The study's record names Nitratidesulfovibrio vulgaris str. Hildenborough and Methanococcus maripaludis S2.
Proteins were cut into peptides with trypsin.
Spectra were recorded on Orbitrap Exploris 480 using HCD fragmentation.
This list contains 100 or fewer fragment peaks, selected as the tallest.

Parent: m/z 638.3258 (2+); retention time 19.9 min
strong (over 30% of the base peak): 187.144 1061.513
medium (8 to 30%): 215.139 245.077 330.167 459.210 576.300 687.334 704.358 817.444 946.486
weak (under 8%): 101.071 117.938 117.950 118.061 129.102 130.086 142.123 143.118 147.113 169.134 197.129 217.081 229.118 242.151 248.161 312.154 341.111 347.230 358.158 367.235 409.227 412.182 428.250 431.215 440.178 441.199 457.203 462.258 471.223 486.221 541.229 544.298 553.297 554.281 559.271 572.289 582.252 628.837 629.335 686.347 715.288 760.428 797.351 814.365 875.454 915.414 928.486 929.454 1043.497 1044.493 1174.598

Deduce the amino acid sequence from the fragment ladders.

The neutral mass is 1274.637 Da for the 2+ precursor at m/z 638.3258.

y series (read from the C-terminus; start 19.018, water plus a proton):
y1 147.113: +128.095 = K
y2 248.161: +101.048 = T
y3 347.230: +99.069 = V
y4 462.258: +115.028 = D
y5 576.300: +114.042 = N
y6 704.358: +128.058 = Q
y7 817.444: +113.086 = L/I
y8 946.486: +129.042 = E
y9 1061.513: +115.027 = D
y10 1174.598: +113.085 = L/I
From the last y ion up to MH+: 101.05 = T

Here is the b series, read from the N-terminus and starting from a proton (1.007):
b2 215.139: +214.132 = a gap that could be L/I + T
b3 330.167: +115.028 = D
b4 459.210: +129.043 = E
b5 572.289: +113.079 = L/I

The spectrum matches TLDEIQNDVTK, whose calculated mass is 1274.635 Da. The masses do not tell L from I, so that choice is not read from the ladders.

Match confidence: near certain
Interpreted peaks:
101.071 → imm(Q)
129.102 → y1-18
130.086 → y1-17
147.113 → y1
187.144 → a2
197.129 → b2-18
215.139 → b2
217.081 → DE-28 internal
229.118 → LD internal
242.151 → IQ internal
245.077 → DE internal
248.161 → y2
312.154 → b3-18
330.167 → b3
347.230 → y3
409.227 → y7^2+
431.215 → a4
441.199 → b4-18
457.203 → QNDV internal
459.210 → b4
462.258 → y4
471.223 → IQND internal
486.221 → DEIQ internal
544.298 → a5
554.281 → b5-18
559.271 → y5-17
572.289 → b5
576.300 → y5
686.347 → y6-18
687.334 → y6-17
704.358 → y6
817.444 → y7
929.454 → y8-17
946.486 → y8
1043.497 → y9-18
1044.493 → y9-17
1061.513 → y9
1174.598 → y10